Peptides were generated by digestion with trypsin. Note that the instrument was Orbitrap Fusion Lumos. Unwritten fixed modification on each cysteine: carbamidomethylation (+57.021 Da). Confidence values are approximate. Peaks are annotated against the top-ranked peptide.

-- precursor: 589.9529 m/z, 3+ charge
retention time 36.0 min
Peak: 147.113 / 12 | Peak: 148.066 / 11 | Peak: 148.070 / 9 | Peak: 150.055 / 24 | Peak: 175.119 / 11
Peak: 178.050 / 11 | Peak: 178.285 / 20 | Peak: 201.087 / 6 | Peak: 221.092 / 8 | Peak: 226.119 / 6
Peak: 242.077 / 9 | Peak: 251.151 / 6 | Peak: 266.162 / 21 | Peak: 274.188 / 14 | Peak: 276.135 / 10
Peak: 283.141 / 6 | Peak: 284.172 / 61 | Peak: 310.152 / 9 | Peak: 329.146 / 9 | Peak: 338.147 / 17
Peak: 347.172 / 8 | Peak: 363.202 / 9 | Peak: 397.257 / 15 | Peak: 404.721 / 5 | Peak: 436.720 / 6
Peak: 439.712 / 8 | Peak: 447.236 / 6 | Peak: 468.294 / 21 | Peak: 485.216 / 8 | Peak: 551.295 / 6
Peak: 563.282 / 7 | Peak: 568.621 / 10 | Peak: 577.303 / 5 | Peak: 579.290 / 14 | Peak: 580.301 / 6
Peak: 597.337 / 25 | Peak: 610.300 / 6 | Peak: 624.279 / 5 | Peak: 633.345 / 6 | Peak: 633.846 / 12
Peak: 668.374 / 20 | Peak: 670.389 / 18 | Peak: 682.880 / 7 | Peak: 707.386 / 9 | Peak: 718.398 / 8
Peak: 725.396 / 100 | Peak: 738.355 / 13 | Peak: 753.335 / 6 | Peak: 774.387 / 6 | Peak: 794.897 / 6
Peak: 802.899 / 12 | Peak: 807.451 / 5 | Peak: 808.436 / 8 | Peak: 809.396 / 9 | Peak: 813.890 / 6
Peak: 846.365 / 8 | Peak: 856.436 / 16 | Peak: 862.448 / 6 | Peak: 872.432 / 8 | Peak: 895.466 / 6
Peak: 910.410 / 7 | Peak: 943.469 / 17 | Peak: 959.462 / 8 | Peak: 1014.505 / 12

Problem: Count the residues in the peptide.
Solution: The peptide has 16 residues.

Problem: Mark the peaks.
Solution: 147.113 [y1], 201.087 [int. AE], 221.092 [b2], 251.151 [int. IH], 266.162 [y2-H2O], 276.135 [int. FQ], 284.172 [y2], 329.146 [int. GAEA], 347.172 [int. FQA], 363.202 [y7^2], 397.257 [y3], 404.721 [y8-CH4SO^2], 436.720 [y8^2], 439.712 [b8-H2O^2], 447.236 [int. GNKF], 468.294 [y4], 568.621 [p-CH4SO^3], 597.337 [y5], 610.300 [b5], 668.374 [y6], 707.386 [y7-H2O], 725.396 [y7], 738.355 [b6], 774.387 [y14^2], 802.899 [y15^2], 808.436 [y8-CH4SO], 809.396 [b7], 872.432 [y8], 895.466 [y9-CH4SO], 959.462 [y9]

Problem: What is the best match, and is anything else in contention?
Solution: YGNKFQASM(ox)GAEAIHK
Est. probability: 99%
Other possibilities: -

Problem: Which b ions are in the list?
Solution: b2, b5, b6 and b7.

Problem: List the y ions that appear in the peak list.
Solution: y1, y2, y3, y4, y5, y6, y7, y8, y9, y14 and y15.

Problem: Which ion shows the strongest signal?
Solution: The peak at m/z 725.396 is assigned to y7, which represents the last 7 residues (GAEAIHK), charge 1+.